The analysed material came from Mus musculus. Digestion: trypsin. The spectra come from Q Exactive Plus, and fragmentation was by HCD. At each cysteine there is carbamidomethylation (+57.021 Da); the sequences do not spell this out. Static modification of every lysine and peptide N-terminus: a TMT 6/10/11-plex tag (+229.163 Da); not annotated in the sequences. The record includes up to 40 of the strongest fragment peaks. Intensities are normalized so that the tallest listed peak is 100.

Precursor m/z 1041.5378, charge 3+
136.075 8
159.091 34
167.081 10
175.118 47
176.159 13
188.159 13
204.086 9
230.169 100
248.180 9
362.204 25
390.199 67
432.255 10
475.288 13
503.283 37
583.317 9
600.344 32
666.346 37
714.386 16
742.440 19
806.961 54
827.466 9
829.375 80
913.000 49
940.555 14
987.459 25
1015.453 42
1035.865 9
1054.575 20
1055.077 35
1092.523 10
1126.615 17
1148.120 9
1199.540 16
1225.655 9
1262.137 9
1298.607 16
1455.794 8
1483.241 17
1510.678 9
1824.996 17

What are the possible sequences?
  CLYM(diox)WPSVPDEKGELLNPAGTVR: 90%

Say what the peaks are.
immonium Y at 136.075; immonium W at 159.091; y1 at 175.118; cleaved tag at 230.169; a1 at 362.204; b1 at 390.199; y4 at 432.255; a2 at 475.288; b2 at 503.283; y6-NH3 at 583.317; y6 at 600.344; b3 at 666.346; y7 at 714.386; y12(2+) at 742.440; y13(2+) at 806.961; y8 at 827.466; b4 at 829.375; y15(2+) at 913.000; y9 at 940.555; a5 at 987.459; b5 at 1015.453; prec-NH3(3+) at 1035.865; y18(2+) at 1054.575; y18(2+) iso1 at 1055.077; y11 at 1126.615; b7 at 1199.540; b17(2+) at 1262.137; b8 at 1298.607; b10 at 1510.678; y15 at 1824.996

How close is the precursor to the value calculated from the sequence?
Theory gives m/z 1041.5400; the error is then -2.1 ppm.

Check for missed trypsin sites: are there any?
1, C-terminal to K12.

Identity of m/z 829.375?
What appears at m/z 829.375 is b4, namely the first 4 residues (CLYM), charge 1+.